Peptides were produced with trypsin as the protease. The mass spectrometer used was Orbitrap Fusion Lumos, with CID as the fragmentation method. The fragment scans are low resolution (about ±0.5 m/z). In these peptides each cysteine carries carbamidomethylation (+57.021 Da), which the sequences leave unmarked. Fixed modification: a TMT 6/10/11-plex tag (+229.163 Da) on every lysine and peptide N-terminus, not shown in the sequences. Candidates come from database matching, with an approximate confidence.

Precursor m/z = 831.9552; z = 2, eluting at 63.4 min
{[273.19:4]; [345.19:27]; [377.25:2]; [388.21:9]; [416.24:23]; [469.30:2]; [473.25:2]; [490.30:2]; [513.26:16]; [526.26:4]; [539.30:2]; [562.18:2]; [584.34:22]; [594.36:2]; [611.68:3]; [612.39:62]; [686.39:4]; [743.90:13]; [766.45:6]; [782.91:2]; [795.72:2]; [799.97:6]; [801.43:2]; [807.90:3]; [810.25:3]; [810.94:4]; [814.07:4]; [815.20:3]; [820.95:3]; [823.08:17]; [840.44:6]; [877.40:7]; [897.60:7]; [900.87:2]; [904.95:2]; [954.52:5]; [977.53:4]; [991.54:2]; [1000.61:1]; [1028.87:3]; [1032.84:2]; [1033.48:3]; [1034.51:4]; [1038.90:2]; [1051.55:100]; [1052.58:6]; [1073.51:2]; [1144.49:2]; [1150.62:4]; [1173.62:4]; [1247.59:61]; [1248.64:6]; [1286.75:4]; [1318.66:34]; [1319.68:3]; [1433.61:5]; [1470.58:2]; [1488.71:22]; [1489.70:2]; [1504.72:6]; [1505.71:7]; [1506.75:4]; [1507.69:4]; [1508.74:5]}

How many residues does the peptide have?
15 amino acid residues.

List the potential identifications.
- DAPVPGGPGPVLSDR - 99%

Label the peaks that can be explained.
1051.55 is y_11, 612.39 is b_4, 1247.59 is y_13, 1318.66 is y_14, 345.19 is b_1, 416.24 is b_2, 1488.71 is b_14, 584.34 is a_4, 823.08 is parent-H2O²⁺, 513.26 is b_3, 388.21 is a_2, 897.60 is y_9, 1052.58 is y_11 13C, 840.44 is y_8, 766.45 is b_6, 1248.64 is y_13 13C, 954.52 is y_10, 1173.62 is b_11, 1034.51 is y_11-NH3, 1150.62 is y_12, 273.19 is y_2-NH3, 1286.75 is b_12, 686.39 is y_6, 977.53 is b_9, 526.26 is y_11²⁺, 1319.68 is y_14 13C, 1033.48 is y_11-H2O, 377.25 is y_3, 490.30 is y_4, 1489.70 is b_14 13C, 473.25 is y_4-NH3, 594.36 is b_4-H2O